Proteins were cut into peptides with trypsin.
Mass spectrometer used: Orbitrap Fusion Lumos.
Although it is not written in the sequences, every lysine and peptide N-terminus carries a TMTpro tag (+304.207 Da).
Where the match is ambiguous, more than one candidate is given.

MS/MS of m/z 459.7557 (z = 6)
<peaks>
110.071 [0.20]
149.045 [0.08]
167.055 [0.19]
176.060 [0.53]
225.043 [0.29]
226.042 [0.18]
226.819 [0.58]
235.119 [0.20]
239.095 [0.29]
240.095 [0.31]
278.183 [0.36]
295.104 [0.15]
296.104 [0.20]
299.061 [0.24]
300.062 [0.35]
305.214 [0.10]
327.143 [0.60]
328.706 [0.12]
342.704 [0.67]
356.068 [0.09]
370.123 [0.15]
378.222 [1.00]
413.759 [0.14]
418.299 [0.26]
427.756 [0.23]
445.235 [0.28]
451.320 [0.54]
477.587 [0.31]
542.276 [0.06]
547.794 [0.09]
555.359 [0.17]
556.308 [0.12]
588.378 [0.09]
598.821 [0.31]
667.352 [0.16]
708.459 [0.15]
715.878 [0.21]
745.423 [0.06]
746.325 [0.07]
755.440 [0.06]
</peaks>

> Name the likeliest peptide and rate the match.
LHEAVQEIVPHLNEHDHK
Certainty: very high

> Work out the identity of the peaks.
451.320 -> y1 | 588.378 -> y2 | 542.276 -> y6 2+ | 598.821 -> y7 2+ | 667.352 -> y8 2+ | 445.235 -> y8 3+ | 715.878 -> y9 2+ | 477.587 -> y9 3+ | 418.299 -> b1 | 555.359 -> b2 | 278.183 -> b2 2+ | 342.704 -> b3 2+ | 755.440 -> b4 | 378.222 -> b4 2+ | 427.756 -> b5 2+ | 556.308 -> b7 2+ | 547.794 -> b7-NH3 2+ | 235.119 -> int PH | 110.071 -> Imm-H | 305.214 -> cleaved tag

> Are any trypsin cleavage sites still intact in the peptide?
No missed sites.

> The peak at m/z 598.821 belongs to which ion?
The ion observed at m/z 598.821 is y7 2+. It represents the last 7 residues (LNEHDHK), charge 2+.

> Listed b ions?
b1, b2, b3, b4, b5 and b7.

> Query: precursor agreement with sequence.
Calc. m/z 459.7557, error 0.0 ppm.